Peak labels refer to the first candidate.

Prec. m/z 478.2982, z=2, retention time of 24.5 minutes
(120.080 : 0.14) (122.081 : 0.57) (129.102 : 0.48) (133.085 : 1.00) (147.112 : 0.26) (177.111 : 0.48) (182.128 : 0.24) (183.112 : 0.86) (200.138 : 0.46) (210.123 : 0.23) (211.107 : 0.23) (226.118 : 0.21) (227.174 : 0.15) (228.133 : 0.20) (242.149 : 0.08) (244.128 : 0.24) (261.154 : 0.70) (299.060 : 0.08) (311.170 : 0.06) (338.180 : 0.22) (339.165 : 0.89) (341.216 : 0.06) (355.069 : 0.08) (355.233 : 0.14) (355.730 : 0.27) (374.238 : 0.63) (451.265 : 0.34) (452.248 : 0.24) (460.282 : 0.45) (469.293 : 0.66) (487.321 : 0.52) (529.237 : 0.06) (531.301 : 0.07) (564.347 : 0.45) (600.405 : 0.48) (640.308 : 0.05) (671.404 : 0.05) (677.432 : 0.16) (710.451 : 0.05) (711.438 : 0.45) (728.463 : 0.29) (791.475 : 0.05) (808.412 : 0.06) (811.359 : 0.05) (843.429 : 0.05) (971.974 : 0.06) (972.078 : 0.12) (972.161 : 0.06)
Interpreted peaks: y1 at 147.112, y2 at 261.154, y3 at 374.238, y4 at 487.321, y5 at 600.405, y6 at 728.463, b2 at 228.133, y1-H2O at 129.102, y2-NH3 at 244.128, y6-NH3 at 711.438, b2-H2O at 210.123, b2-NH3 at 211.107, b3-H2O at 338.180, b3-NH3 at 339.165, b4-H2O at 451.265, b4-NH3 at 452.248, b5-H2O at 564.347, b6-H2O at 677.432, b7-H2O at 791.475, a2 at 200.138, precursor-H2O++ at 469.293, int LL at 227.174, int QL at 242.149, int VQL at 341.216, int QLL at 355.233
Sequence: QVQLLLNK
Confidence: very strong
Theoretical neutral mass: 954.5862 Da; Cleavages seen: 6 of 7; Taxon: Spironucleus salmonicida; Order taken from the database: Q1-V2

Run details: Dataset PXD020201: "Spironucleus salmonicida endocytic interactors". Source species: Spironucleus salmonicida. Recorded for this sample: extract: native anti-HA co-immunoprecipitation eluate. Cleaved with trypsin. These spectra were measured on Orbitrap Fusion Lumos.